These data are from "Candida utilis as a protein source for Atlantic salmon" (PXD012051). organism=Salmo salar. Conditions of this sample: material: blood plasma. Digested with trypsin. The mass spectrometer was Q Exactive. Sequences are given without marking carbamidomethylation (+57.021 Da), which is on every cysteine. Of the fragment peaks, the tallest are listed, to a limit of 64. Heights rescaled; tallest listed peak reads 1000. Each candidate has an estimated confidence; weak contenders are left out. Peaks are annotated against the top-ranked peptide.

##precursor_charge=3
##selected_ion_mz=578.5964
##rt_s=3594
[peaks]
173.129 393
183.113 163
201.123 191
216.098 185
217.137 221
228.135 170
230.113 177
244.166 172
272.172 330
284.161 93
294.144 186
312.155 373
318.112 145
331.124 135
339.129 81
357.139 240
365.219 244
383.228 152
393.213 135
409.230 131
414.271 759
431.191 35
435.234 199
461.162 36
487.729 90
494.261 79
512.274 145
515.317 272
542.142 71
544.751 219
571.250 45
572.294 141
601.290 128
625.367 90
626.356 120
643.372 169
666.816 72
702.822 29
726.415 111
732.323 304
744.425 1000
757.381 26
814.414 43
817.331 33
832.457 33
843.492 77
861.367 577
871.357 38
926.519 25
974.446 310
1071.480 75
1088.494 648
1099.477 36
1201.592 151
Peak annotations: 272.172 y_2 +PR | 435.234 y_3 +Y | 572.294 y_4 +H | 732.323 y_5 +C | 861.367 y_6 +E | 431.191 y_6++ | 974.446 y_7 +I | 487.729 y_7++ | 1088.494 y_8 +N | 544.751 y_8++ | 601.290 y_9++ +I | 666.816 y_10++ +M | 216.098 b_2 +TN | 331.124 b_3 +D | 318.112 int. DAM | 461.162 int. CHY
Assignment: TNDAMINIECHYPR (0.99)
Modified residues: only the fixed ones | Formula: C72H112N22O24S2 | Monoisotopic mass: 1732.7661 Da | Precursor mass error: +0.7 ppm | Bond coverage: 11 of 13 | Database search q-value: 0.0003 | Protein: Zona pellucida sperm-binding protein 3 (LOC100380781, A0A1S3KPB9) | Protein's organism: Salmo salar | Order taken from the database: T1-N2, P13-R14